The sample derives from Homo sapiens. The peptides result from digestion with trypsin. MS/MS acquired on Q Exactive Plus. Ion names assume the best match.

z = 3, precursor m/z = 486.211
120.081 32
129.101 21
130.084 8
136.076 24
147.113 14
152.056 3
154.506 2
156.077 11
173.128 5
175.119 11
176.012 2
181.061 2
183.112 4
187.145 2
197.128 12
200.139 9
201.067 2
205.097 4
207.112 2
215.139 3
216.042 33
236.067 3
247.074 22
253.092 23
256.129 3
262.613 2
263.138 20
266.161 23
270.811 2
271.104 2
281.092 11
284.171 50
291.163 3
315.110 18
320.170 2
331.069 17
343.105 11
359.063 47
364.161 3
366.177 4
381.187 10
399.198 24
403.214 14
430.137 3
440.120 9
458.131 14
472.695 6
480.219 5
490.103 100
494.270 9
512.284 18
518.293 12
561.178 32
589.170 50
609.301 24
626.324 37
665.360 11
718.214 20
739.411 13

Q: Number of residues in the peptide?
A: 11 amino acid residues.

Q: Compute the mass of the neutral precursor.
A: (m/z − 1.00728) × 3 = 1455.611 Da.

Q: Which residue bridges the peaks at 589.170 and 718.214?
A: The distance between the peaks is 129.044, which fits the residue mass of glutamate (E), 129.043.

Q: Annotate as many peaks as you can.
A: 147.11 [y1] | 284.17 [y2] | 399.20 [y3] | 512.28 [y4] | 626.32 [y5] | 739.41 [y6] | 247.07 [b2] | 490.10 [b3] | 589.17 [b4] | 718.21 [b5] | 129.10 [y1-H2O] | 130.08 [y1-NH3] | 266.16 [y2-H2O] | 381.19 [y3-H2O] | 494.27 [y4-H2O] | 609.30 [y5-NH3] | 561.18 [a4] | 253.09 [internal DH] | 315.11 [internal Y[+79.9663]V-CO] | 331.07 [internal DY[+79.9663]-CO] | 343.11 [internal Y[+79.9663]V] | 359.06 [internal DY[+79.9663]] | 366.18 [internal IDH] | 458.13 [internal DY[+79.9663]V] | 480.22 [internal NIDH] | 136.08 [imm(Y)] | 216.04 [imm(Y(ph))]

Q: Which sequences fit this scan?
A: MDY[+79.9663]VEINIDHK (0.99)